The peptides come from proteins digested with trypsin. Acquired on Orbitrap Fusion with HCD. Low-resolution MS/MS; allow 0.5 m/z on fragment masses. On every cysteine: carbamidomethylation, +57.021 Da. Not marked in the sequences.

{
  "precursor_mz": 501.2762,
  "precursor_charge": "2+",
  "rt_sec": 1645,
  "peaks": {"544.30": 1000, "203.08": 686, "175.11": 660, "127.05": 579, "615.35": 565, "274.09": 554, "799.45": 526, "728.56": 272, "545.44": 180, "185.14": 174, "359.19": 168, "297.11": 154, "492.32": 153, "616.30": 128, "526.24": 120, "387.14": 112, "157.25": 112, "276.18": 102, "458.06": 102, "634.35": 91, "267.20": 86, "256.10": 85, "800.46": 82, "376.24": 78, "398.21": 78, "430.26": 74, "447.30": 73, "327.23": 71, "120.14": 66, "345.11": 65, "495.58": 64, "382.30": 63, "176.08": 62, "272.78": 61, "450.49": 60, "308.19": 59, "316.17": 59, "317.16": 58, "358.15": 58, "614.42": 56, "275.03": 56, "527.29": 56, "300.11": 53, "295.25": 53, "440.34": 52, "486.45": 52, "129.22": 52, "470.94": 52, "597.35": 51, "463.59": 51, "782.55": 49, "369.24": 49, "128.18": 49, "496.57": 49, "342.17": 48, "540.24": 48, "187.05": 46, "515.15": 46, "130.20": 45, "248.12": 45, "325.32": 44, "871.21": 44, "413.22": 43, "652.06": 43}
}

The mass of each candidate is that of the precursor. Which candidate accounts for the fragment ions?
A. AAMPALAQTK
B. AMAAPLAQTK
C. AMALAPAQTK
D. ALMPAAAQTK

C, namely AMALAPAQTK. The matched b and y ions number 7 for A, 8 for B, 13 for C and 7 for D.

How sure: confident
Annotated peaks: a2 at 175.11, b2-H2O at 185.14, b2 at 203.08, y2 at 248.12, b3-H2O at 256.10, b3 at 274.09, y6 2+ at 308.19, y3-H2O at 358.15, a4 or y3-NH3 at 359.19, b4-H2O at 369.24, y3 at 376.24, b4 at 387.14, y4 at 447.30, prec-H2O 2+ at 492.32, y5-H2O at 526.24, y5 at 544.30, y5 iso1 at 545.44, y6-H2O at 597.35, y6 at 615.35, y6 iso1 at 616.30, y7 at 728.56, y8 at 799.45, y8 iso1 at 800.46